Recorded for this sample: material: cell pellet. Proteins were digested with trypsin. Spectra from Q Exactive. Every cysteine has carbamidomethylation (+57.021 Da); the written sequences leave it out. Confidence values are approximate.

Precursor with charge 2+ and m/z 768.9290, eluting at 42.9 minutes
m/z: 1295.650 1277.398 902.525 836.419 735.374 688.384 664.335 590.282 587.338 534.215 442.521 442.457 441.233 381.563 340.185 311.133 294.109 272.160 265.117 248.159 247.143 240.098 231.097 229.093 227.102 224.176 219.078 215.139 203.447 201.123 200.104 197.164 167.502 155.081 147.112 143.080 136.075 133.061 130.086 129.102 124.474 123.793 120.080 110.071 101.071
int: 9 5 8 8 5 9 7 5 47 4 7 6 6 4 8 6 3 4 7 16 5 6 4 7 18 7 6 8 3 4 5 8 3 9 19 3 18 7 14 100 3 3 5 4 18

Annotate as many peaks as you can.
m/z 129.102: y(1)-H2O
m/z 130.086: y(1)-NH3
m/z 136.075: Y immonium
m/z 147.112: y(1)
m/z 224.176: b(2)-H2O
m/z 248.159: y(2)
m/z 340.185: int(PEL)
m/z 441.233: int(ITPE)
m/z 587.338: y(5)
m/z 688.384: y(6)

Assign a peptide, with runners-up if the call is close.
KIYTETITPELTK (prob. 0.99)

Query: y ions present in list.
y1, y2, y5 and y6.

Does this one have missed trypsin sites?
1 (after K1).

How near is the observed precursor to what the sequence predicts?
Error in ppm: -0.8 (calculated m/z 768.9296).

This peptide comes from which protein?
Large ribosomal subunit protein uL5 (rplE, A0AA87TFT1, Treponema medium), residues 10 to 22.